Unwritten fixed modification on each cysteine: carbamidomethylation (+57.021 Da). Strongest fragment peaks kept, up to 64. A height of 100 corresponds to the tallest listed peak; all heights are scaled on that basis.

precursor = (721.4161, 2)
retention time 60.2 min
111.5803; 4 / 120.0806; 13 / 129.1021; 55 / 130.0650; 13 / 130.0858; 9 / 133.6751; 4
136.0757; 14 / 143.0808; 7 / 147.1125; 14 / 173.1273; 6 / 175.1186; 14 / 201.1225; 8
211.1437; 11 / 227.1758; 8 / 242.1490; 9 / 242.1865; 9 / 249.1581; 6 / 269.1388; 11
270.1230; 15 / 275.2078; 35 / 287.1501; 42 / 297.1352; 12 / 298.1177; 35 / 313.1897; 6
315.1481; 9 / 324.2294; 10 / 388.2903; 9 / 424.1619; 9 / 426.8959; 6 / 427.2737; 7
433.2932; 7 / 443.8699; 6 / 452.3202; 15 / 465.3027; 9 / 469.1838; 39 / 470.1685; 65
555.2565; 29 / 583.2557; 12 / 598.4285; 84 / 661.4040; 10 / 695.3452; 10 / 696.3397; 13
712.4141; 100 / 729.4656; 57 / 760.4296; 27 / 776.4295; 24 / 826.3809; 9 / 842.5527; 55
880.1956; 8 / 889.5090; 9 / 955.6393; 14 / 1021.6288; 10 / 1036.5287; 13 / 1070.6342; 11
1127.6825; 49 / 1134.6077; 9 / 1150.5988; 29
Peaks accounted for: 147.1125 y1+ | 275.2078 y2+ | 388.2903 y3+ | 598.4285 y5+ | 729.4656 y6+ | 842.5527 y7+ | 955.6393 y8+ | 1127.6825 y10+ | 315.1481 b2+ | 129.1021 y1-H2O+ | 130.0858 y1-NH3+ | 297.1352 b2-H2O+ | 298.1177 b2-NH3+ | 469.1838 b4-H2O+ | 470.1685 b4-NH3+ | 583.2557 b5-NH3+ | 695.3452 b6-H2O+ | 696.3397 b6-NH3+ | 826.3809 b7-H2O+ | 1036.5287 b9-H2O+ | 1150.5988 b10-NH3+ | 287.1501 a2+ | 712.4141 parent-H2O++ | 211.1437 internal-PL | 227.1758 internal-IL | 242.1865 internal-LK | 324.2294 internal-PLL | 452.3202 internal-PLLK
ID: QWGDILMPLLKK
How sure: high
PTMs: none; Molecular formula: C68H112N16O16S; Monoisotopic mass: 1440.8163 Da; Intensity explained: 73%; Bonds covered: 8 of 11; Protein's organism: Homo sapiens; Precursor neutral mass: 1440.818 Da

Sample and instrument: This one is from Homo sapiens. Fragmentation by HCD.